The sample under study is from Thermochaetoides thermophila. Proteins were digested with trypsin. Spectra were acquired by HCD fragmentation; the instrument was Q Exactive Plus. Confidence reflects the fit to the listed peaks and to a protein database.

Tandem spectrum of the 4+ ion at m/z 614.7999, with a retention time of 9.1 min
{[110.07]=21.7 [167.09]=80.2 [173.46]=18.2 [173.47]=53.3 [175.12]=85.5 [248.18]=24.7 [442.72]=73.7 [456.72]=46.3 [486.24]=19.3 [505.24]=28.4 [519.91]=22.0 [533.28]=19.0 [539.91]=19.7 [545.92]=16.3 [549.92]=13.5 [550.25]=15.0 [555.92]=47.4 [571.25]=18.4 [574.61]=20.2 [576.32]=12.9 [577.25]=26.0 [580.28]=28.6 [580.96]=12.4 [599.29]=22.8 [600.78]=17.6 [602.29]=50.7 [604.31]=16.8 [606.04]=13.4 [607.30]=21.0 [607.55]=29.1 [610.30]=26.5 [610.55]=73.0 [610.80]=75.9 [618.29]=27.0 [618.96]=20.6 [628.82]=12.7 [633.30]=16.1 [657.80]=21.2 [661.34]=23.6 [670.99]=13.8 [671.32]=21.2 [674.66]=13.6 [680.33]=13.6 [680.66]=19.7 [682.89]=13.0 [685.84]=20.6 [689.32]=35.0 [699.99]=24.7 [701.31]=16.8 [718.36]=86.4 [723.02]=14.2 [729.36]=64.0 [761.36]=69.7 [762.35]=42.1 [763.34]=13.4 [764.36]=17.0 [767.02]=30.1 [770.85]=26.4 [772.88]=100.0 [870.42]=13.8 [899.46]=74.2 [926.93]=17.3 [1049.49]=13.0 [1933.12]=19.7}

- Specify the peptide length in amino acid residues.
  It contains 22 residues.

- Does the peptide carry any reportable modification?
  Yes. On the peptide: a TMT 6/10/11-plex tag on the N-terminus and carbamidomethylation on H7.

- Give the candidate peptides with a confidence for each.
  (+229.16)-ESSAGGH(+57.02)SSNNSRPISPSAGDR
Confidence in the match: 0.90

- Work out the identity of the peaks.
  110.07,immonium H
175.12,y1
456.72,b7++
505.24,y5
519.91,b13+++
533.28,b3
580.28,y16+++
599.29,y17+++
600.78,b10++
602.29,y6
610.30,parent-H2O++++
610.55,parent-NH3++++
610.80,parent-NH3++++ M+1
618.29,y18+++
618.96,b16+++
628.82,y12++
657.80,b11++
661.34,b5
680.33,b18+++
680.66,b18+++ M+1
685.84,y13++
689.32,y7
699.99,y21+++
701.31,b12++
718.36,b6
723.02,b20+++
729.36,y14++
761.36,b21+++
764.36,y15-NH3++
770.85,b13-NH3++
772.88,y15++
899.46,y9
926.93,y18++
1049.49,y21++

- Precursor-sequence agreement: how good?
  That is an error of +2.7 ppm, since the calculated m/z is 614.7983.

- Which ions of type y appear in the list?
  y1, y5, y6, y7, y9, y12, y13, y14, y15, y16, y17, y18 and y21.

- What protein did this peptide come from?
  Putative GTP binding protein (CTHT_0001700, G0RZ49, Chaetomium thermophilum), residues 306 to 327.